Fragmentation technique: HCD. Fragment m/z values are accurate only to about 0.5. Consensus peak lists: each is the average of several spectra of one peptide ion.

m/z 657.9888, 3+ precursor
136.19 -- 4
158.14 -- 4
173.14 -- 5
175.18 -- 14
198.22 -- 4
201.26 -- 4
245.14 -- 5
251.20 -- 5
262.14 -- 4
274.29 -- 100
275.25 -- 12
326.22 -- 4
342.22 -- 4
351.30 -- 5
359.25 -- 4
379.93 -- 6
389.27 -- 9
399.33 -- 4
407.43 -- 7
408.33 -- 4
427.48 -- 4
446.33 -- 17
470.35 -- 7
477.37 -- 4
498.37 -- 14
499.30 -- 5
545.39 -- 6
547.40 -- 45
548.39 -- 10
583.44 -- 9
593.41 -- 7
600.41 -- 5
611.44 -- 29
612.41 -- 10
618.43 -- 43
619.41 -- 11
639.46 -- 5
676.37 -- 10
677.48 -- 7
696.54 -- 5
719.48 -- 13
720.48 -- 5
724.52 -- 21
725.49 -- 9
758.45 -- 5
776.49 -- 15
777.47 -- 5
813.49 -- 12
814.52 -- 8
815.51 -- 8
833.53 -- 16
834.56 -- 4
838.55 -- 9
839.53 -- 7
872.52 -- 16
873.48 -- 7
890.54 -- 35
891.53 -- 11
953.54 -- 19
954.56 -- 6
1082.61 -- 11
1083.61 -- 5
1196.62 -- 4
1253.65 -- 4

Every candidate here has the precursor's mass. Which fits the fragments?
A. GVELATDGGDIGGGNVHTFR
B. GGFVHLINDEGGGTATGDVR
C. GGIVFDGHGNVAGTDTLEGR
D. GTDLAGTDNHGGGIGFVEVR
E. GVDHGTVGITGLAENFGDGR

Option: B; peptide: GGFVHLINDEGGGTATGDVR. Matches (b and y ions) = 3 for A, 21 for B, 4 for C, 4 for D and 2 for E.

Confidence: confident
Peak assignments: 158.14 (y1-NH3) | 175.18 (y1) | 262.14 (b3) | 274.29 (y2) | 389.27 (y3) | 446.33 (y4) | 470.35 (a5) | 477.37 (b9++) | 498.37 (b5) | 499.30 (b5 isotope) | 547.40 (y5) | 548.39 (y5 isotope) | 583.44 (a6) | 593.41 (b6-H2O) | 600.41 (y6-H2O) | 611.44 (b6) | 612.41 (b6 isotope) | 618.43 (y6) | 619.41 (y6 isotope) | 696.54 (a7) | 719.48 (y7) | 720.48 (y7 isotope) | 724.52 (b7) | 725.49 (b7 isotope) | 758.45 (y8-H2O) | 776.49 (y8) | 777.47 (y8 isotope) | 815.51 (y9-H2O) | 833.53 (y9) | 834.56 (y9 isotope) | 838.55 (b8) | 839.53 (b8 isotope) | 872.52 (y10-H2O) | 890.54 (y10) | 891.53 (y10 isotope) | 953.54 (b9) | 954.56 (b9 isotope) | 1082.61 (b10) | 1083.61 (b10 isotope) | 1196.62 (b12) | 1253.65 (b13)